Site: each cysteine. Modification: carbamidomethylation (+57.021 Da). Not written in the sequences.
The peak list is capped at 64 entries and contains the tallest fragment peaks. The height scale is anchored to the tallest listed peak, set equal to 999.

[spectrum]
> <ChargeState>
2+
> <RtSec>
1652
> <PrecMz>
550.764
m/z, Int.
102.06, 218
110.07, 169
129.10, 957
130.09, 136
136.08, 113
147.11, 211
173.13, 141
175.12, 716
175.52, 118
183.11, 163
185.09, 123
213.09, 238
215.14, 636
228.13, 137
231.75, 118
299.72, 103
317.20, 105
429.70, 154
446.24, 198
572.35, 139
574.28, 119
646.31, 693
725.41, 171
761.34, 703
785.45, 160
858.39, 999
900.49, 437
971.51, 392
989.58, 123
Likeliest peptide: LEPDAEEAAR, 0.99
Calculated monoisotopic mass: 1099.5146 Da; Matched intensity: 55%; Backbone bonds with an ion: 6 of 9; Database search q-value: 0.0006
Marked peaks: y1 at 175.12; y3 at 317.20; y4 at 446.24; y6 at 646.31; y7 at 761.34; y8 at 858.39; y8^2+ at 429.70; a2 at 215.14; PD-CO internal at 185.09; PD internal at 213.09; E immonium at 102.06

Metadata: Sample species: Homo sapiens. Sample details: run type: fraction series; material: kidney cortex biopsy, pooled; fraction: gel slice 06. The digesting enzyme was trypsin. The data come from Q Exactive HF.